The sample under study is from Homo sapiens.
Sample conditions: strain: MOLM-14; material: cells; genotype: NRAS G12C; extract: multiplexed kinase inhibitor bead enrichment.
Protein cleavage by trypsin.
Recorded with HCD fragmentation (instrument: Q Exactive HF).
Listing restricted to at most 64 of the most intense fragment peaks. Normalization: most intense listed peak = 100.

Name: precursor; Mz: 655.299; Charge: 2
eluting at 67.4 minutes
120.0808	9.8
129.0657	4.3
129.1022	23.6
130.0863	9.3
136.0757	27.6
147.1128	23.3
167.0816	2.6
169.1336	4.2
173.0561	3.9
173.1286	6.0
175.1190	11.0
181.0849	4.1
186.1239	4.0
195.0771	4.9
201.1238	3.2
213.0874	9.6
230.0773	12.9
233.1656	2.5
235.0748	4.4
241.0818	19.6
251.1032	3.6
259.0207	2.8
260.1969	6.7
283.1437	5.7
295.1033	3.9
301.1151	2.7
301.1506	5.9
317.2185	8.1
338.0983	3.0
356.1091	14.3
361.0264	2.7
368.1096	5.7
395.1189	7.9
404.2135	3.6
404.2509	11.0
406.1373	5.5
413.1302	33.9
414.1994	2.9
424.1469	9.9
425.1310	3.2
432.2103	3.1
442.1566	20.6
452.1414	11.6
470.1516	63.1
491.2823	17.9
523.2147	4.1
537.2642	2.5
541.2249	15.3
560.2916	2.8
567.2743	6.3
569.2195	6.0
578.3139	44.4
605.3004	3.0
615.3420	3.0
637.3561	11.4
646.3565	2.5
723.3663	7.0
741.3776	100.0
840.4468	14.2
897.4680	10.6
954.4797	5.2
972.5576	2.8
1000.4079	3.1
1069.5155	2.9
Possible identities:
1. [Gln->pyro-Glu]-QEDGGVYSSSGLK (firm)
Mods: cyclisation to pyroglutamate on the N-terminus
Intensity explained: 76%
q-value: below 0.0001
Source protein: Tyrosine-protein kinase Fer (FER, P16591)
Position in protein: 708-720
Species: Homo sapiens
Order taken from the database: Q1-E2
What each peak is:
147.1128  y(1) +K
260.1969  y(2) +L
317.2185  y(3) +G
404.2509  y(4) +S
491.2823  y(5) +S
578.3139  y(6) +S
741.3776  y(7) +Y
840.4468  y(8) +V
897.4680  y(9) +G
1069.5155  y(11) +DG
241.0818  b(2) +[Gln->pyro-Glu]-QE
356.1091  b(3) +D
413.1302  b(4) +G
470.1516  b(5) +G
569.2195  b(6) +V
129.1022  y(1)-H2O
130.0863  y(1)-NH3
723.3663  y(7)-H2O
338.0983  b(3)-H2O
395.1189  b(4)-H2O
452.1414  b(5)-H2O
213.0874  a(2)
442.1566  a(5)
541.2249  a(6)
173.0561  internal DG
230.0773  internal DGG
251.1032  internal YS
136.0757  immonium Y